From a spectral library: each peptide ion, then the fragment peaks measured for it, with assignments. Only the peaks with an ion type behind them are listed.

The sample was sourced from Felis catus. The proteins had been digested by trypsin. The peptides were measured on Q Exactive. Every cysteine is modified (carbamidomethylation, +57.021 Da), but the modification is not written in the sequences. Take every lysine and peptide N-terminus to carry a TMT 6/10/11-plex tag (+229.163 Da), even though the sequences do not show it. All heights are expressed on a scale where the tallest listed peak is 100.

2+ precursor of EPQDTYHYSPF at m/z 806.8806
110.072 / 100 <immonium H>
120.081 / 4 <immonium F>
136.076 / 26 <immonium Y>
157.097 / 4 <internal-SP-CO>
166.086 / 2 <y1>
185.092 / 3 <internal-SP>
226.119 / 2 <internal-PQ>
230.170 / 19 <cleaved tag>
263.139 / 25 <y2>
273.135 / 7 <internal-YH-CO>
301.129 / 8 <internal-YH>
331.218 / 7 <a1>
350.173 / 5 <y3>
359.213 / 20 <b1>
370.151 / 1 <internal-HYS-H2O>
388.162 / 3 <internal-HYS>
402.177 / 2 <internal-TYH>
442.192 / 2 <internal-PQDT>
456.264 / 1 <b2>
541.761 / 1 <b7-H2O^2>
550.765 / 17 <b7^2>
556.334 / 1 <a3>
584.325 / 4 <b3>
632.295 / 4 <b8^2>
666.808 / 3 <b9-H2O^2>
675.813 / 5 <b9^2>
699.352 / 21 <b4>
742.314 / 2 <internal-PQDTYH>
772.401 / 2 <a5>
782.389 / 6 <b5-H2O>
800.399 / 20 <b5>
935.468 / 10 <a6>
945.454 / 4 <b6-H2O>
963.463 / 31 <b6>
1072.531 / 2 <a7>
1100.521 / 5 <b7>
1263.594 / 1 <b8>
Posterior probability: 99%